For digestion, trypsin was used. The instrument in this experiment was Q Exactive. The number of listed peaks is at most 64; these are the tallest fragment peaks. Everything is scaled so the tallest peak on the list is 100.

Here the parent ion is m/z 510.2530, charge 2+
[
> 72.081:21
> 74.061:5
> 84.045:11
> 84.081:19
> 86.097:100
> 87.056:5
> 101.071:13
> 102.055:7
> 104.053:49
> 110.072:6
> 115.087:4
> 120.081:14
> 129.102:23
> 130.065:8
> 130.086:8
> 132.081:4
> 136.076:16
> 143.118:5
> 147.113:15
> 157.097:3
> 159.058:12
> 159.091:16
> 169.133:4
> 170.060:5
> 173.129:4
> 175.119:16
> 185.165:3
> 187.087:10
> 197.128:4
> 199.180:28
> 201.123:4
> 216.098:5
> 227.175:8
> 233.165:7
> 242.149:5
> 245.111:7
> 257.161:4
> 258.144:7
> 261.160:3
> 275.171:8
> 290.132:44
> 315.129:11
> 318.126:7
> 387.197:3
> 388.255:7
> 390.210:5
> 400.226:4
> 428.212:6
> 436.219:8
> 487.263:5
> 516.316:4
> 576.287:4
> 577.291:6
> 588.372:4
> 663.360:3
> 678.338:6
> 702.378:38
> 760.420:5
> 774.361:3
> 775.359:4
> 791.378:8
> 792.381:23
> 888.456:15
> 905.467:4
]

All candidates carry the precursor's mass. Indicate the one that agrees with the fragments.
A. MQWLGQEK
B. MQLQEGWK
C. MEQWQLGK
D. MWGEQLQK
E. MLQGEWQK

D. Tally of matched b and y ions: 2 for A, 3 for B, 2 for C, 7 for D and 4 for E.

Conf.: confident
Peak labels:
| m/z | ion |
|---|---|
| 147.113 | y1 +K |
| 275.171 | y2 +Q |
| 388.255 | y3 +L |
| 516.316 | y4 +Q |
| 702.378 | y6 +GE |
| 888.456 | y7 +W |
| 318.126 | b2 +MW |
| 129.102 | y1-H2O |
| 130.086 | y1-NH3 |
| 257.161 | y2-H2O |
| 258.144 | y2-NH3 |
| 436.219 | y7-NH3^2+ |
| 290.132 | a2 |
| 242.149 | internal QL |
| 315.129 | internal GEQ |
| 428.212 | internal GEQL |
| 84.045 | immonium E-H2O |
| 84.081 | immonium K-NH3 |
| 86.097 | immonium L/I |
| 101.071 | immonium Q |
| 102.055 | immonium E |
| 104.053 | immonium M |
| 159.091 | immonium W |